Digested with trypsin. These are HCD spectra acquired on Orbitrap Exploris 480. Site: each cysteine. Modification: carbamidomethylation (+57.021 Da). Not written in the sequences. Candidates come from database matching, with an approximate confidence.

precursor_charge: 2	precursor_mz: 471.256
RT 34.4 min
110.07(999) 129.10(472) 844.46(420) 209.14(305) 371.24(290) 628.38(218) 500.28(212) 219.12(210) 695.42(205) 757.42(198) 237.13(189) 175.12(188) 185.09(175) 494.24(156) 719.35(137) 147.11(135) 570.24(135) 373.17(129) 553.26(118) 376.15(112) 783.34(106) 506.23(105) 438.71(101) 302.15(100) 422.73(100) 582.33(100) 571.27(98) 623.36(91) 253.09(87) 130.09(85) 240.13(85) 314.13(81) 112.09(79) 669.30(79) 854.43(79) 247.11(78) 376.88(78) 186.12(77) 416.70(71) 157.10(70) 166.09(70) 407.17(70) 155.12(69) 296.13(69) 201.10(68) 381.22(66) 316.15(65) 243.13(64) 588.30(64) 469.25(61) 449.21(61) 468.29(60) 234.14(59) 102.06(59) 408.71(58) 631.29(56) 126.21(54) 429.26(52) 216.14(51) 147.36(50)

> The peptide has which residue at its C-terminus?
Arginine, i.e. R.

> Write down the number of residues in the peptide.
It has 8 residues.

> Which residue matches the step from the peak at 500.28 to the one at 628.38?
The gap comes to 128.10. The residue that fits is lysine (K), residue mass 128.09.

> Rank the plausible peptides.
PSEKEPVR
Certainty: 99%

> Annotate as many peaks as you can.
m/z 175.12: y1
m/z 371.24: y3
m/z 500.28: y4
m/z 628.38: y5
m/z 757.42: y6
m/z 844.46: y7
m/z 422.73: y7^2+
m/z 185.09: b2
m/z 314.13: b3
m/z 571.27: b5
m/z 296.13: b3-H2O
m/z 553.26: b5-H2O
m/z 157.10: a2
m/z 102.06: imm(E)
m/z 112.09: imm(R-NH3)

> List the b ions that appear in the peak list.
b2, b3 and b5.

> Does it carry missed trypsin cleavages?
No cut occurred after K4, so the count is 1.

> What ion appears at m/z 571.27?
Assignment for m/z 571.27: b5, i.e. the first 5 residues (PSEKE), charge 1+.